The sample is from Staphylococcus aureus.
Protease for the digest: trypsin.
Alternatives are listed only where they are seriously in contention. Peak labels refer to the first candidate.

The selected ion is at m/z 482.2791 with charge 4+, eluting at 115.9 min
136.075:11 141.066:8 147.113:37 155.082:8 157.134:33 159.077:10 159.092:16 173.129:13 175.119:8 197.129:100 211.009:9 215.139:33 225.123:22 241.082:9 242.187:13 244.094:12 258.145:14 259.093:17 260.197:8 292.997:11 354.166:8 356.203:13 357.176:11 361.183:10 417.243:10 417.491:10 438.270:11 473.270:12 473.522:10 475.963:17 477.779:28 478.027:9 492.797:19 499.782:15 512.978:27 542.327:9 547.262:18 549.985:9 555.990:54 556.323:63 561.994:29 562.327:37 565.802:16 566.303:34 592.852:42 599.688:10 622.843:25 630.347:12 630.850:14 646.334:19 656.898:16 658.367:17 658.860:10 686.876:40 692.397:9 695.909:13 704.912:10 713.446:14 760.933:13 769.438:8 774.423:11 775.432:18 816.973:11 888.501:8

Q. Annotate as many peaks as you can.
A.
* 147.113 = y1
* 492.797 = y8++
* 542.327 = y9++
* 592.852 = y10++
* 656.898 = y11++
* 438.270 = y11+++
* 713.446 = y12++
* 475.963 = y12+++
* 561.994 = y14+++
* 599.688 = y15+++
* 258.145 = y2-H2O
* 225.123 = b2-H2O
* 354.166 = b3-H2O
* 816.973 = b14-H2O++
* 215.139 = a2
* 477.779 = parent-H2O++++
* 478.027 = parent-NH3++++
* 562.327 = y14+++ iso1

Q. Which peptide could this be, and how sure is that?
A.
  ELEELKTVKRPEVVEK [near certain]

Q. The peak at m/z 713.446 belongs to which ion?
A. That peak, m/z 713.446, is y12++: the last 12 residues (LKTVKRPEVVEK), charge 2+.

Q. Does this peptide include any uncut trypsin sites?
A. 2, C-terminal to K6 and K9.